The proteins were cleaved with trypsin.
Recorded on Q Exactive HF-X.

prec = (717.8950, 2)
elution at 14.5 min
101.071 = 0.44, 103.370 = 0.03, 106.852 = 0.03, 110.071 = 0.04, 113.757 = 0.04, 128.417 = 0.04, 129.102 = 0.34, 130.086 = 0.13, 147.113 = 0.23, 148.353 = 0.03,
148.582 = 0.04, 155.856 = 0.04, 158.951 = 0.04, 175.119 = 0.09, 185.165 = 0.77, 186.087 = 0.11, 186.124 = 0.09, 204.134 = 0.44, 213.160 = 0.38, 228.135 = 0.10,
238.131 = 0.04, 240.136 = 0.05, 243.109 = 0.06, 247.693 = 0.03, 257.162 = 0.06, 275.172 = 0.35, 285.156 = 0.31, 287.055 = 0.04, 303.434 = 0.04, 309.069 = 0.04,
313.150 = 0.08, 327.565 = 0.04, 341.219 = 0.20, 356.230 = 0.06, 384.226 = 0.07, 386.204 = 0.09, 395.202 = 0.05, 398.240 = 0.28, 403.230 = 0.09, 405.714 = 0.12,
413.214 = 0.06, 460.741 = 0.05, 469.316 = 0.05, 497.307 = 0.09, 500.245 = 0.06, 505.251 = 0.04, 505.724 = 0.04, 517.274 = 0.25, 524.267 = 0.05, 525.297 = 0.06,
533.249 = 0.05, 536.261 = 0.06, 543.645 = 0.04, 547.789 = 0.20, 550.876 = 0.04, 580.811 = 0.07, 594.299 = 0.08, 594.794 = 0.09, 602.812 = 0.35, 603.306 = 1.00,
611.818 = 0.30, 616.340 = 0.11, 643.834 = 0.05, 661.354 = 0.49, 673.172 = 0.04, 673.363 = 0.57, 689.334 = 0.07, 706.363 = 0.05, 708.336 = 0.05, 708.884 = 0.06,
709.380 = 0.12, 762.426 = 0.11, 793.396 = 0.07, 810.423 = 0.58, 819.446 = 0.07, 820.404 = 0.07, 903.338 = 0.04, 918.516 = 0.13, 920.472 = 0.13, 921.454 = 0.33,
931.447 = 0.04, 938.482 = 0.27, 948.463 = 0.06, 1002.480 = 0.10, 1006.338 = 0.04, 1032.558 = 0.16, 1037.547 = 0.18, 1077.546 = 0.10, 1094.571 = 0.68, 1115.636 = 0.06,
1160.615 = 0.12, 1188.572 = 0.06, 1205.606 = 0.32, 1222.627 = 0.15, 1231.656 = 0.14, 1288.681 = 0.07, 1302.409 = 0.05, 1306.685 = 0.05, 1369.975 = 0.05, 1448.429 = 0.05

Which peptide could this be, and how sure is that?
1. IVQGVQHGVNQAGK (confidence 0.99)

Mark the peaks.
y_12-NH3++ (603.306) | a_2+ (185.165) | y_11+ (1094.571) | y_8+ (810.423) | y_7+ (673.363) | y_13++ (661.354) | y_2+ (204.134) | Q immonium (101.071) | b_2+ (213.160) | y_3+ (275.172) | y_1-H2O+ (129.102) | y_9-NH3+ (921.454) | y_12-NH3+ (1205.606) | internal VQG (285.156) | y_12++ (611.818) | b_4+ (398.240) | y_9+ (938.482) | y_5+ (517.274) | y_1+ (147.113) | y_11++ (547.789) | b_3+ (341.219) | y_10+ (1037.547) | b_10+ (1032.558) | y_12+ (1222.627) | b_12+ (1231.656) | b_9+ (918.516) | y_1-NH3+ (130.086) | p-NH3++ (709.380) | y_8++ (405.714) | b_11+ (1160.615) | internal QG (186.087) | y_6+ (616.340) | b_7+ (762.426) | internal VQ (228.135) | y_11-NH3+ (1077.546) | b_5+ (497.307) | y_4-NH3+ (386.204) | y_2-H2O+ (186.124) | y_4+ (403.230) | b_8+ (819.446) | y_8-NH3+ (793.396) | b_11++ (580.811) | internal VQGV (384.226) | b_13+ (1288.681) | internal NQ (243.109) | y_5-NH3+ (500.245) | y_3-H2O+ (257.162) | p-H2O++ (708.884) | internal QGVQ (413.214) | a_5+ (469.316) | H immonium (110.071)

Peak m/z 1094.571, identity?
At m/z 1094.571 the ion is y_11+, which denotes the last 11 residues (GVQHGVNQAGK), charge 1+.